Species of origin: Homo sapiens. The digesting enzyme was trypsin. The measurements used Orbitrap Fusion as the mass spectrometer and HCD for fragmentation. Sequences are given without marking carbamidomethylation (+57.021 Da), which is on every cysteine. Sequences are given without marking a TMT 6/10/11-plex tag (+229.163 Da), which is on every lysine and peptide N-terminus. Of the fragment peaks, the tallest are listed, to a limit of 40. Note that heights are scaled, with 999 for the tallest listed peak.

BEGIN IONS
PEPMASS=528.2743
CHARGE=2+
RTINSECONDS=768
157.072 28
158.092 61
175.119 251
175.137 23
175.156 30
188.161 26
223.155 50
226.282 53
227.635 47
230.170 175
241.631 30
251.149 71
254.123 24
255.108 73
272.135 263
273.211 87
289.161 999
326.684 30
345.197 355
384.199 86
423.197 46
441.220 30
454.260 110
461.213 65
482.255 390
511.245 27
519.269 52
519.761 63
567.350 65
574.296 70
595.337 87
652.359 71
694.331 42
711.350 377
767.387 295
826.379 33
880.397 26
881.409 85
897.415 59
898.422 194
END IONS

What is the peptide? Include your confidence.
1. DHLGDNR, firm

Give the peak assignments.
175.119 y1, 289.161 y2, 461.213 y4, 574.296 y5, 711.350 y6, 345.197 b1, 482.255 b2, 595.337 b3, 652.359 b4, 326.684 b4^2, 767.387 b5, 384.199 b5^2, 441.220 b6^2, 158.092 y1-NH3, 272.135 y2-NH3, 694.331 y6-NH3, 454.260 a2, 567.350 a3, 519.269 precursor-H2O^2, 519.761 precursor-NH3^2, 223.155 internal HL-CO, 251.149 internal HL, 423.197 internal HLGD, 230.170 cleaved tag

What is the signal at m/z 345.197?
m/z 345.197, ion b1, the first residue (D), charge 1+.

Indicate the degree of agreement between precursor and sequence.
Calculated m/z: 528.2752; error: -1.7 ppm.

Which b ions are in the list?
b1, b2, b3, b4, b5 and b6.

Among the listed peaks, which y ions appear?
y1, y2, y4, y5 and y6.